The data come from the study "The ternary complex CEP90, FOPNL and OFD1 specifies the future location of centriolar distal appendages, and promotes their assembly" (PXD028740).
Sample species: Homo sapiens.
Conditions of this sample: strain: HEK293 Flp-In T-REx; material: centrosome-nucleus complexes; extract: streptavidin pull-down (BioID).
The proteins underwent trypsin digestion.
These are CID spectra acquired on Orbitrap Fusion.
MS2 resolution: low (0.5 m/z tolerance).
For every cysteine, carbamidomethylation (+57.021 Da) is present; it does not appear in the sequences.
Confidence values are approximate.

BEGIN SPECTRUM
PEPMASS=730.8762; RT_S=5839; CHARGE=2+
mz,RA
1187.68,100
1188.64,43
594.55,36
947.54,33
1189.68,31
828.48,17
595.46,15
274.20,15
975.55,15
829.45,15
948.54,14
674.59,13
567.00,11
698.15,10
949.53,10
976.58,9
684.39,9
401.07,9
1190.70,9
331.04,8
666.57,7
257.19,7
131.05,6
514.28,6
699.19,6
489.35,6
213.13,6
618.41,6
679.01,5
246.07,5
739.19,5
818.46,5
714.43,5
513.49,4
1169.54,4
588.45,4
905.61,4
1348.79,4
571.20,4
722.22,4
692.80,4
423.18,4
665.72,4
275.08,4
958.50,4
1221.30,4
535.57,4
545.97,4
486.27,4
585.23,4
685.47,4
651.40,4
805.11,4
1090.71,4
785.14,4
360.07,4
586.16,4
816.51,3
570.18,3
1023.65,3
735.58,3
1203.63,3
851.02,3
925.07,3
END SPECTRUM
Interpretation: LCPDFPLELTQK (prob. 99%)
Protein: Centriolar satellite-associated tubulin polyglutamylase complex regulator 1 (CSTPP1, Q9H6J7)
Protein positions: 108-119
Precursor neutral mass: 1459.738 Da
Order not fixed by the main ion series: P6-L7, L9-K12
What each peak is: a2 at 246.07; b2 at 274.20; b4 at 486.27; y4 at 489.35; y9++ at 545.97; y10++ at 594.55; y5 at 618.41; y11++ at 674.59; y6-NH3 at 714.43; y7 at 828.48; y8-NH3 at 958.50; y8 at 975.55; y8 iso1 at 976.58; y9 at 1090.71; y10 at 1187.68; y10 iso1 at 1188.64